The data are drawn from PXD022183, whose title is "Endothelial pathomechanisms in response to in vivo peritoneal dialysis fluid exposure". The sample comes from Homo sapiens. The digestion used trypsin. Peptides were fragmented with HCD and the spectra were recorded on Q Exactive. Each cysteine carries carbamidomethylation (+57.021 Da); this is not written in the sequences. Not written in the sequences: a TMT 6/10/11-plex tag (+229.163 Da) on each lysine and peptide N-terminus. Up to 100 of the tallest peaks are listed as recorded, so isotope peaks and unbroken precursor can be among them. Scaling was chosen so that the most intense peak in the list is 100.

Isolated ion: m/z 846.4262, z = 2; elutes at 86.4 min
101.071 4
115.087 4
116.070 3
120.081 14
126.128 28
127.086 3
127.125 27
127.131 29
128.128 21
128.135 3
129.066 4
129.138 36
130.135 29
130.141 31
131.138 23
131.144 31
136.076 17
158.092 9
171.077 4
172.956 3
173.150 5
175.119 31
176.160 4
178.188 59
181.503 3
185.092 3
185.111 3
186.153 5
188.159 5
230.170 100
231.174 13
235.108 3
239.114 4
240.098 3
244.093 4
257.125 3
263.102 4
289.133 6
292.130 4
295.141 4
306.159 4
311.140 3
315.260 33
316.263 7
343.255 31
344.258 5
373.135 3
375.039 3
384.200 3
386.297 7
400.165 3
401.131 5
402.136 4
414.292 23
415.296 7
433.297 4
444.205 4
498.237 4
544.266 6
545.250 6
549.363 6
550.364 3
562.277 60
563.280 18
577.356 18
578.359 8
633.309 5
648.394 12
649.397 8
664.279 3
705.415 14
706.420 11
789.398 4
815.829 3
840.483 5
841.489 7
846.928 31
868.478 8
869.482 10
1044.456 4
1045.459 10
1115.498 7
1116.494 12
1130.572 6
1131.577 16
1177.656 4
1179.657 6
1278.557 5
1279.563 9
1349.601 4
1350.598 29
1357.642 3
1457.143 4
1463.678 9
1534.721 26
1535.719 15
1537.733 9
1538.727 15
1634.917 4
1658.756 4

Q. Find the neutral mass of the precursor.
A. It comes to 1690.838 Da, via (m/z − 1.00728) × 2.

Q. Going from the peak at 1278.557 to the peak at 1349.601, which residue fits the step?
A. A difference of 71.044 is observed; it matches alanine (A), residue mass 71.037.

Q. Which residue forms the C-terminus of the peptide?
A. It is arginine (R).

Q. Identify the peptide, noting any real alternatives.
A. IAYAGYFDQQMR (99%)

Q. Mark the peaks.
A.
230.170 → intact tag
562.277 → y_4
129.138 → tag reporter
315.260 → a_1
130.141 → tag reporter
131.144 → tag reporter
343.255 → b_1
175.119 → y_1
127.131 → tag reporter
130.135 → tag reporter
126.128 → tag reporter
127.125 → tag reporter
131.138 → tag reporter
414.292 → b_2
128.128 → tag reporter
563.280 → y_4 M+1
577.356 → b_3
136.076 → imm(Y)
120.081 → imm(F)
705.415 → b_5
231.174 → intact tag M+1
648.394 → b_4
706.420 → b_5 M+1
158.092 → y_1-NH3
578.359 → b_3 M+1
649.397 → b_4 M+1
868.478 → b_6
316.263 → a_1 M+1
415.296 → b_2 M+1
386.297 → a_2
1115.498 → y_9
289.133 → y_2-NH3
545.250 → y_4-NH3
1130.572 → b_8
549.363 → a_3
544.266 → y_4-H2O
840.483 → a_6
344.258 → b_1 M+1
1278.557 → y_10
101.071 → imm(Q)
1044.456 → y_8
292.130 → YAG internal
306.159 → y_2
1349.601 → y_11
550.364 → a_3 M+1
128.135 → tag reporter

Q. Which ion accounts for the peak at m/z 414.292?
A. m/z: 414.292 | Ion: b_2 | Description: the first 2 residues (IA), charge 1+